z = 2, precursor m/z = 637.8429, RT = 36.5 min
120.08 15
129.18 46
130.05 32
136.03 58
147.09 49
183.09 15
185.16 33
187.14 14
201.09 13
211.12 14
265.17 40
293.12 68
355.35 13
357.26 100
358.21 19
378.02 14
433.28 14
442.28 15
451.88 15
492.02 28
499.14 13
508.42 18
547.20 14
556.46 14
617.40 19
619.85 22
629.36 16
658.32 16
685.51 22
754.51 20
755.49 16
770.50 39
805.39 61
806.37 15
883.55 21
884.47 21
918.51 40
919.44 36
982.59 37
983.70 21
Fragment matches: imm. F 120.08, y1-18 129.18, y1 147.09, a2 265.17, b2 293.12, y3 357.26, y3 iso1 358.21, y6^2 378.02, y7-18^2 433.28, y7^2 442.28, y8^2 492.02, b8^2 508.42, y9^2 556.46, y5 617.40, b5 658.32, y6 754.51, b6 805.39, b6 iso1 806.37, y7 883.55, b7 918.51, y8 982.59, y8 iso1 983.70
Peptide: YEVEHFIPIK
Match confidence: 0.99
Modifications: none; Precursor error: +0.4 ppm; Cleavages seen: 9 of 9; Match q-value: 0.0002; Source protein: Knr4/Smi1-like domain-containing protein (Ccel_1495, B8I222); Position in protein: 61-70; Protein's organism: Ruminiclostridium cellulolyticum; Precursor neutral mass: 1273.671 Da

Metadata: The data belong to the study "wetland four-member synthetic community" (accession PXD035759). Conditions of this sample: organism: Ruminiclostridium cellulolyticum + Desulfovibrio vulgaris + Methanospirillum hungatei + Methanosaeta concilii; strain: H10 + Hildenborough + JF-1 + GP6; material: cells (quad-culture cell pellet); medium: modified VM medium with 10 g/L cellulose. Digestion was done with trypsin. MS2 spectra: HCD, acquired on LTQ Orbitrap Elite. Fragments were measured at unit resolution, so match them within 0.5 m/z.